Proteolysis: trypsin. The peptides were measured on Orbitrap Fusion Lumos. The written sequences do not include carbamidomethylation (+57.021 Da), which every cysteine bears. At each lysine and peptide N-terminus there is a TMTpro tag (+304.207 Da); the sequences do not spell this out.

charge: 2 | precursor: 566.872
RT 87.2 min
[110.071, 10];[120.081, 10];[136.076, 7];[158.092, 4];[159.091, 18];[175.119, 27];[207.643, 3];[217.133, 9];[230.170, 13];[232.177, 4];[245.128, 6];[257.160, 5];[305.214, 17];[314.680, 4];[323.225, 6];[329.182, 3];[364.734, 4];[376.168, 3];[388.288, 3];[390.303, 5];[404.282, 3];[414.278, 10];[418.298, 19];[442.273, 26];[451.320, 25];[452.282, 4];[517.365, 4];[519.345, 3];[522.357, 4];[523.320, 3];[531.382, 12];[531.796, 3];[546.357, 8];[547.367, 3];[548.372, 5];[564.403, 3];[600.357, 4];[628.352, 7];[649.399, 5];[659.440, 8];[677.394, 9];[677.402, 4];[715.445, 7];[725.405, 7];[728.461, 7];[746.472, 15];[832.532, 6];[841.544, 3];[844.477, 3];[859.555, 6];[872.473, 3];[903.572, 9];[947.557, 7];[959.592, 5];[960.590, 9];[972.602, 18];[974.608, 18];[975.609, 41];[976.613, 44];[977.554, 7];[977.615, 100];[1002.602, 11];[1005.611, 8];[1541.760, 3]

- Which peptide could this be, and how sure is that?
  1. LIQSIVR | 98%

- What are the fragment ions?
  [(175.12, "y1"), (715.45, "y6"), (418.30, "b1"), (531.38, "b2"), (659.44, "b3"), (746.47, "b4"), (859.56, "b5"), (158.09, "y1-NH3"), (257.16, "y2-NH3"), (728.46, "b4-H2O"), (841.54, "b5-H2O"), (390.30, "a1"), (305.21, "whole tag")]

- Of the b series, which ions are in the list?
  b1, b2, b3, b4 and b5.

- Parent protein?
  Paired amphipathic helix protein Sin3a (Sin3a, Q60520), residues 1001 to 1007.

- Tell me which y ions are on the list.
  y1 and y6.

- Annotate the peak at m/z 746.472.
  The signal at m/z 746.472 corresponds to b4, namely the first 4 residues (LIQS), charge 1+.